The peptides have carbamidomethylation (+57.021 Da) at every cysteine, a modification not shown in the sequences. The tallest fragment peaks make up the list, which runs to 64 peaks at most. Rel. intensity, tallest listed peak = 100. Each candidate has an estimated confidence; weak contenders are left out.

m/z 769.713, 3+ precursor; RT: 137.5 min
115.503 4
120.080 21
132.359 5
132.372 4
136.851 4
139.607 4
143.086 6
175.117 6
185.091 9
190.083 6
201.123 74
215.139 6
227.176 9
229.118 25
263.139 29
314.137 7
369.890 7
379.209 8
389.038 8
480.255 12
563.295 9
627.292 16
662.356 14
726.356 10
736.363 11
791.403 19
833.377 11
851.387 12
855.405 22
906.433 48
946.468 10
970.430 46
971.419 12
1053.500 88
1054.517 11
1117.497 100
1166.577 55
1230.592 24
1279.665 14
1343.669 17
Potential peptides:
1. DITTEYGALLIFDEVM[+15.9949]TGFR [0.99]
Elemental formula: C104H159N23O34S
Calculated mass: 2306.1141 Da
Explained intensity: 82%
Cleavages seen: 12 of 19
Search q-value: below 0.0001
Order taken from the database: D1-I2, T3-A8, G18-F19
What each peak is:
y1+: 175.117
y3+: 379.209
y4+: 480.255
y5+: 627.292
y6+: 726.356
y7+: 855.405
y8+: 970.430
y9+: 1117.497
y10+: 1230.592
y11+: 1343.669
b2+: 229.118
b8+: 851.387
y5-CH4SO+: 563.295
y7-CH4SO+: 791.403
y8-CH4SO+: 906.433
y9-CH4SO+: 1053.500
y10-CH4SO+: 1166.577
y11-CH4SO+: 1279.665
b8-H2O+: 833.377
b9-H2O+: 946.468
a2+: 201.123
IT internal: 215.139
LL internal: 227.176
imm. F: 120.080

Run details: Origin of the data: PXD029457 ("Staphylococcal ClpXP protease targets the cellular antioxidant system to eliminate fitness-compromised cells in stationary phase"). The biological source of the sample is Staphylococcus aureus. Proteolysis: trypsin. The peptides were measured on Orbitrap Fusion Lumos.